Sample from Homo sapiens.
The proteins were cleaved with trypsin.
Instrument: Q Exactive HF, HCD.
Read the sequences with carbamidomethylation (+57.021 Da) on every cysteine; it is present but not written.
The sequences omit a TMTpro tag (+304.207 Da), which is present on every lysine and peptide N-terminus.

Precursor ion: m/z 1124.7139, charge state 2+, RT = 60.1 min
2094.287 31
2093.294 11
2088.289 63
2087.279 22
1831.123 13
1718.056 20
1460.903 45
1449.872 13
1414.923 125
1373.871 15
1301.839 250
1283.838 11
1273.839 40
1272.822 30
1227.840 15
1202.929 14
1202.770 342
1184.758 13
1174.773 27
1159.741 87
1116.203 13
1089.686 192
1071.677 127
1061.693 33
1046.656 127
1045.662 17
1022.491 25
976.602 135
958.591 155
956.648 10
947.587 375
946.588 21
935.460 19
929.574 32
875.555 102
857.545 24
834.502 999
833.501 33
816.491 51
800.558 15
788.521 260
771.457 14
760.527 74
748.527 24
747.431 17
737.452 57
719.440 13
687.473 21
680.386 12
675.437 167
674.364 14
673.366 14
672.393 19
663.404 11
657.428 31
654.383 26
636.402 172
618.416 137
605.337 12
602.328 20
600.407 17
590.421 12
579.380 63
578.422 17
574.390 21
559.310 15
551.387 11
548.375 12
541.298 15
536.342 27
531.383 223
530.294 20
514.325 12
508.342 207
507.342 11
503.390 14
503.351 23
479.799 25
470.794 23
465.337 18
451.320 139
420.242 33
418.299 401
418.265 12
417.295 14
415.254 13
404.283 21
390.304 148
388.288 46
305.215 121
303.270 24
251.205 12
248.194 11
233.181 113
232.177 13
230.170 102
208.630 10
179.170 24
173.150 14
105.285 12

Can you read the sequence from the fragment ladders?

At charge 2+, a precursor m/z of 1124.7139 gives a neutral mass of 2247.413 Da.

y-ion ladder, read starting at the C-terminus, from H2O plus a proton (19.018):
y1 451.320: +432.302 = K(+304.21)
y2 508.342: +57.022 = G
y3 579.380: +71.038 = A
y4 636.402: +57.022 = G
y5 737.452: +101.050 = T
y6 834.502: +97.050 = P
y7 947.587: +113.085 = L/I
y8 1046.656: +99.069 = V
y9 1159.741: +113.085 = L/I
y10 1272.822: +113.081 = L/I
y11 1373.871: +101.049 = T
y12 1460.903: +87.032 = S
y? 1718.056: +257.153 = maybe R + T; order not shown
y? 1831.123: +113.067 = L/I
MH+ exceeds the last y ion by 417.30, corresponding to L/I with the terminal +304.21

Series: b; read from: N-terminus; start: a proton (1.007):
b1 418.299: +417.292 = L/I with the terminal +304.21
b2 531.383: +113.084 = L/I
b3 618.416: +87.033 = S
b4 675.437: +57.021 = G
b5 788.521: +113.084 = L/I
b6 875.555: +87.034 = S
b7 976.602: +101.047 = T
b8 1089.686: +113.084 = L/I
b9 1202.770: +113.084 = L/I
b10 1301.839: +99.069 = V
b11 1414.923: +113.084 = L/I

The matched sequence, ILSGISTLLVLPTGAGK, has a theoretical mass of 2247.406 Da. These steps cannot tell L from I.

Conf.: almost certain
Explained peaks:
whole tag 305.215
a1 390.304
internal ISTL 415.254
b1 418.299
y1 451.320
a2 503.390
y2 508.342
b2 531.383
y3 579.380
a3 590.421
b3-H2O 600.407
b3 618.416
y4 636.402
b4-H2O 657.428
b4 675.437
y5-H2O 719.440
y5 737.452
a5 760.527
b5 788.521
y6-H2O 816.491
y6 834.502
b6-H2O 857.545
b6 875.555
y7-H2O 929.574
y7 947.587
b7-H2O 958.591
b7 976.602
y8 1046.656
a8 1061.693
b8-H2O 1071.677
b8 1089.686
precursor-NH3++ 1116.203
y9 1159.741
a9 1174.773
b9-H2O 1184.758
b9 1202.770
y10 1272.822
a10 1273.839
b10-H2O 1283.838
b10 1301.839
y11 1373.871
b11 1414.923
y12 1460.903
y15 1718.056
y16 1831.123